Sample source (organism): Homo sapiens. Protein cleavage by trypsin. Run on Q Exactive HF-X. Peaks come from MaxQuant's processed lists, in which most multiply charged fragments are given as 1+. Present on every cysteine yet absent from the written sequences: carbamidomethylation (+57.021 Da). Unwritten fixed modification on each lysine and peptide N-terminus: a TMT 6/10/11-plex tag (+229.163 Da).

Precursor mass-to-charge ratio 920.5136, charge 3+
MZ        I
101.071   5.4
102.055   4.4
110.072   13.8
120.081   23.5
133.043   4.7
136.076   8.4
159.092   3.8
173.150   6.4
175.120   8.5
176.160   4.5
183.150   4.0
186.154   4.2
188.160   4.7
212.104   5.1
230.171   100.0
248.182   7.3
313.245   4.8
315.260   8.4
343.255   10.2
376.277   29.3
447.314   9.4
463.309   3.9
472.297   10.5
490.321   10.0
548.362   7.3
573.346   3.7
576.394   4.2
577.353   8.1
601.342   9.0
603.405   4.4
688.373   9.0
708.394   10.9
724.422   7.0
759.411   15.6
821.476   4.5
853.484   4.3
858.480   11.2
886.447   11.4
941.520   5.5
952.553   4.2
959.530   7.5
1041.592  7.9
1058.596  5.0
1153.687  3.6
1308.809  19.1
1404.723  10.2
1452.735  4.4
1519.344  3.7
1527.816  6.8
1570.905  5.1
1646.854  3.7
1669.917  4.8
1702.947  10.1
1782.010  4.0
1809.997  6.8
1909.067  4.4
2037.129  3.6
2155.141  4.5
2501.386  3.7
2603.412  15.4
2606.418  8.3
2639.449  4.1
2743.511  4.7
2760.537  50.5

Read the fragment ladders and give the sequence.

Precursor m/z 920.5136 at 3+ works out to 2758.519 Da neutral mass.

In the y series, reading runs from the C-terminus and begins at water plus a proton (19.018):
y1 376.277: +357.259 = K(+229.16)
y2 490.321: +114.044 = N
y3 577.353: +87.032 = S
y4 724.422: +147.069 = F
y ion 1308.809: +584.387 = an unassigned stretch
y ion 1570.905: +262.096 = perhaps D + F, or M + M (order unknown)
Beyond the last y ion, up to the whole peptide (MH+): 1188.62 = an unassigned stretch

b series, reading in from the N-terminus, initial value a proton (1.007):
b1 343.255: +342.248 = L/I with the terminal +229.16
b2 472.297: +129.042 = E
b3 601.342: +129.045 = E
b4 688.373: +87.031 = S
b5 759.411: +71.038 = A
b6 858.480: +99.069 = V
b7 959.530: +101.050 = T
b8 1058.596: +99.066 = V

Across the two ladders, b 1058.596 to the complement of y 1570.905: 131.03 = M

Putting the steps together: LEESAVTVM(262.096 Da)(584.387 Da)FSNK. This is not a full sequence. L stands for leucine or isoleucine, which have the same mass.

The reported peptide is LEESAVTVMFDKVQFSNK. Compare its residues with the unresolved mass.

262.096 = FD (calculated 262.095)
584.387 = K[TMT6plex]VQ (calculated 584.385)
Whole peptide: calculated 2758.518 Da, measured 2758.519.

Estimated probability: 0.99
Ions assigned: 230.171 (cleaved tag) | 376.277 (y1) | 120.081 (F immonium) | 1308.809 (y7) | 759.411 (b5) | 858.480 (b6) | 472.297 (b2) | 343.255 (b1) | 490.321 (y2) | 601.342 (b3) | 688.373 (b4) | 315.260 (a1) | 577.353 (y3) | 959.530 (b7) | 724.422 (y4) | 941.520 (b7-H2O) | 101.071 (Q immonium) | 1570.905 (y9) | 1058.596 (b8) | 102.055 (E immonium) | 573.346 (a3)